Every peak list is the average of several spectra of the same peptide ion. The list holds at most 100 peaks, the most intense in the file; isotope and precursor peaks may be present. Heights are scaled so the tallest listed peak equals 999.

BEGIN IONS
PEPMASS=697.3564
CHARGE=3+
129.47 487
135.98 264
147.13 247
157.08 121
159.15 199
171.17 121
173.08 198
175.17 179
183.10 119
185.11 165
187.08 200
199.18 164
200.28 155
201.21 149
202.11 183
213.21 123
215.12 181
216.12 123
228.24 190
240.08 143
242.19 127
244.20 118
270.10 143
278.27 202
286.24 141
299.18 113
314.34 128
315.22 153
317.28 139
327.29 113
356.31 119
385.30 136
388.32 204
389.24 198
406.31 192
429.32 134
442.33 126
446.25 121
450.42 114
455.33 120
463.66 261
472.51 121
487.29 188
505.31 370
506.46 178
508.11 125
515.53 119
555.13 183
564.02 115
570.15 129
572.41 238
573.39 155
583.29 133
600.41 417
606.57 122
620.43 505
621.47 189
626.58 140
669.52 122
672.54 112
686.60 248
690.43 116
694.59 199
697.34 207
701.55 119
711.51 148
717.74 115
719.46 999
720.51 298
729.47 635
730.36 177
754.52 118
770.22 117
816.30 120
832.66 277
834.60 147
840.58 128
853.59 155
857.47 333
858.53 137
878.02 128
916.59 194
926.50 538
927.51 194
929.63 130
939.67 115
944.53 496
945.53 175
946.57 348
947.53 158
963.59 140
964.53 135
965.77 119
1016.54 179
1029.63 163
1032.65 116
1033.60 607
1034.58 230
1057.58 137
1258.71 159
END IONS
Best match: ERNSIEQSLSNIVDVQMK (confidence 99%)
PTMs: none
Chemical formula: C86H148N26O32S
Intensity explained: 44%
Residues the ladder does not order: E1-R2, N3-S4
Ion assignments: 147.13 y1, 278.27 y2, 286.24 b2, 388.32 y3-H2O, 406.31 y3, 429.32 b7 2+, 487.29 b4, 505.31 y4, 600.41 b5, 620.43 y5, 621.47 y5 isotope, 686.60 b12 2+, 719.46 y6, 720.51 y6 isotope, 729.47 b6, 730.36 b6 isotope, 832.66 y7, 857.47 b7, 858.53 b7 isotope, 926.50 b8-H2O, 944.53 b8, 945.53 b8 isotope, 946.57 y8, 947.53 y8 isotope, 1033.60 y9, 1034.58 y9 isotope, 1057.58 b9, 1258.71 b11

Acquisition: organism=Zea mays. For these spectra the fragmentation method was HCD. Low-resolution MS/MS; allow 0.5 m/z on fragment masses.